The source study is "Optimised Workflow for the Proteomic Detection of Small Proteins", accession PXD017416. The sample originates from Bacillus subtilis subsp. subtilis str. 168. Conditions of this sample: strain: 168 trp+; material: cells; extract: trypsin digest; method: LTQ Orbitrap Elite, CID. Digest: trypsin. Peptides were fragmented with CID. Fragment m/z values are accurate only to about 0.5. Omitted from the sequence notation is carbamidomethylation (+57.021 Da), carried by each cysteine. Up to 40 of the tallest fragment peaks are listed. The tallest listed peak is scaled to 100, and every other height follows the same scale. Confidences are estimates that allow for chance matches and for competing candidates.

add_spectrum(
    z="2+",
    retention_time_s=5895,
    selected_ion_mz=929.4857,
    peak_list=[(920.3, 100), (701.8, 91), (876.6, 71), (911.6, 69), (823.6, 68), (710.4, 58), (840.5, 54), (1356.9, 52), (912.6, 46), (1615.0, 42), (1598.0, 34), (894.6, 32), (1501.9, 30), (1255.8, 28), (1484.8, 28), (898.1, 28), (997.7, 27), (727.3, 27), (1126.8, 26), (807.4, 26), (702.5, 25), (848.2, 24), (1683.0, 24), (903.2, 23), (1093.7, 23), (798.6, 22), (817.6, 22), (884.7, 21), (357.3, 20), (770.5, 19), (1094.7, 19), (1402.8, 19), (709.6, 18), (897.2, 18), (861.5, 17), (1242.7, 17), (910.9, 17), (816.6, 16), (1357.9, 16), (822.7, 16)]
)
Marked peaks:
357.3,y3
770.5,y7
848.2,y15^2
861.5,b7
920.3,precursor-18^2
997.7,y9
1126.8,y10
1255.8,y11
1356.9,y12
1357.9,y12 iso1
1402.8,b12
1484.8,y13 or b13-17
1501.9,b13
1598.0,y14
1615.0,b14
Matches:
  YPLQTEENLENAVLPK	0.99
PTMs: none; Chemical formula: C83H132N20O28; Calculated mass: 1856.9520 Da; Precursor error: +2.6 ppm; Backbone bonds with an ion: 10 of 15; Protein match: Transcriptional regulator ManR (manR, O31644); Protein positions: 289-304; Order taken from the database: L3-Q4, N8-L9, E10-A12, P15-K16